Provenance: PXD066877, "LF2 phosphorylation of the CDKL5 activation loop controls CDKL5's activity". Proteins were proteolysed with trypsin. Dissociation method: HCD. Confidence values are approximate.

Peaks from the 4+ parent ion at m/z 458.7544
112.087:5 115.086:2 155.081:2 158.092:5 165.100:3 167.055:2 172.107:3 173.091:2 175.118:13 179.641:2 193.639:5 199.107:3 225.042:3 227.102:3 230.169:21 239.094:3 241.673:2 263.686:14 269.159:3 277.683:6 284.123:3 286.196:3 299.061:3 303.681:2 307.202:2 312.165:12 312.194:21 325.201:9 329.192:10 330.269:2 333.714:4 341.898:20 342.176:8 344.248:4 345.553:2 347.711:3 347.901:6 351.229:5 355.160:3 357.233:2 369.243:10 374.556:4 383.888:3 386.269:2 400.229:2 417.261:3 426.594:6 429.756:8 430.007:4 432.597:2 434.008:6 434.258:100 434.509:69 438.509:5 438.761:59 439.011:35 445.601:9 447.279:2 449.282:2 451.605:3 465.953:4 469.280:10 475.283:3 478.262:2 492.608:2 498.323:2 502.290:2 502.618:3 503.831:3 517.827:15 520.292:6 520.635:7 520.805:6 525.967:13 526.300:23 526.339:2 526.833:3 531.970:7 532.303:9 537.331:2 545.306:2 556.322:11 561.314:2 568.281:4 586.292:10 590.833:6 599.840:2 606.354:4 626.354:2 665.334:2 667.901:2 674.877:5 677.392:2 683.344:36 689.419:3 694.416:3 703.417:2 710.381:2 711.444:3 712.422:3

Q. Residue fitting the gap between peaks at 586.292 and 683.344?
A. A difference of 97.052 is observed; it matches proline (P), residue mass 97.053.

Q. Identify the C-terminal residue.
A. R, that is, arginine.

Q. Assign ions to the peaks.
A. {"y1": 175.118, "y3": 329.192, "y3++": 165.100, "y4": 400.229, "y6": 586.292, "y7": 683.344, "y7++": 342.176, "y8++": 520.805, "y9++": 556.322, "b1": 386.269, "b1++": 193.639, "b3++": 277.683, "b6+++": 383.888, "b9+++": 478.262, "y1-NH3": 158.092, "y3-NH3": 312.165, "y6-H2O": 568.281, "y7-H2O": 665.334, "y10-H3PO4++": 590.833, "y11-H3PO4++": 626.354, "y12-H3PO4++": 674.877, "b3-NH3": 537.331, "b4-H3PO4++": 312.194, "b5-H3PO4": 694.416, "b5-H3PO4++": 347.711, "b6-H3PO4++": 526.339, "b9-H3PO4++": 667.901, "b10-H3PO4++": 703.417, "p-H3PO4++++": 434.258, "internal PEG": 284.123, "internal PEGA": 355.160, "imm(R-NH3)": 112.087, "tag ion": 230.169, "p-H3PO4++++ isotope": 434.509}

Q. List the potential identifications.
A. (tmt)-RPAS(ph)AK(tmt)PEGAPGR
Estimated confidence: 99%